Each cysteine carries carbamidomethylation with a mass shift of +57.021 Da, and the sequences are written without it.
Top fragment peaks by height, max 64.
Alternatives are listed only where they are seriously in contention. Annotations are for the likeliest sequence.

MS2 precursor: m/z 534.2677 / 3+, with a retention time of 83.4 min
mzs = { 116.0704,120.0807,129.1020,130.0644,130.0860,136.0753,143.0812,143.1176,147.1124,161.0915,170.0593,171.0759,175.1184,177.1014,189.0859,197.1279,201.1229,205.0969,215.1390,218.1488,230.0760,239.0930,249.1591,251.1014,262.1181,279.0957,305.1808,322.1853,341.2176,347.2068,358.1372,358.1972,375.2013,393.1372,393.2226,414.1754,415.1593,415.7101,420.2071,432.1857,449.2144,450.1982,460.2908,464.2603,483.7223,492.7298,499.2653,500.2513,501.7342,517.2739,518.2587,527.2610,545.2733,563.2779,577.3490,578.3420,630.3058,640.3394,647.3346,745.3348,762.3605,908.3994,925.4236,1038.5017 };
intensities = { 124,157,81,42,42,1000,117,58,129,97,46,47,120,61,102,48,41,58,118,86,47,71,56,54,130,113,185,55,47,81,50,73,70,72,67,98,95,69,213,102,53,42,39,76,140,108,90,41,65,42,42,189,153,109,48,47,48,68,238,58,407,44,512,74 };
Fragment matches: imm F 120.08, y1-H2O 129.10, y1-NH3 130.09, imm Y 136.08, y1 147.11, a2 161.09, b2-H2O 171.08, internal-GF-CO 177.10, b2 189.09, y2-NH3 201.12, internal-GF 205.10, y2 218.15, internal-DN 230.08, internal-YD-CO 251.10, internal-GFG 262.12, internal-YD 279.10, y3 305.18, internal-GFGL 375.20, internal-YDN 393.14, y4 420.21, b5-H2O 432.19, b5 450.20, b6-H2O 545.27, b6 563.28, y6-NH3 630.31, y6 647.33, y7-NH3 745.33, y7 762.36, y8-NH3 908.40, y8 925.42, y9 1038.50
Suggested sequence: STGFGLIYDNLDSAK
How sure: very high, 99%
Not ruled out: none
Molecular formula: C71H109N17O25; Calculated monoisotopic mass: 1599.7781 Da; Precursor mass error: +2.0 ppm; Share of listed intensity explained: 65%; Backbone bonds with an ion: 10 of 14; Species: Marchantia polymorpha; Order not fixed by the main ion series: S1-T2, G3-G5, N10-L11

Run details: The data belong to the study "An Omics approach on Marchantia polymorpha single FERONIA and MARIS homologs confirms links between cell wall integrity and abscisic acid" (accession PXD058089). Biological source: Marchantia polymorpha. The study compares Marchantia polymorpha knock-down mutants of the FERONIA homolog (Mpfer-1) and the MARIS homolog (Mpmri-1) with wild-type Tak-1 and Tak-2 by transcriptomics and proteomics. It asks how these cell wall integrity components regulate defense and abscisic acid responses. Sample details: run type: fraction series; material: thallus with rhizoids; pooled conditions: Tak-1, Tak-2, Mpfer-1, Mpmri-1; extract: strong cation exchange fractionation; fraction: SCX fraction 6. Digestion enzyme: trypsin. Run on Q Exactive Plus, fragmented with HCD.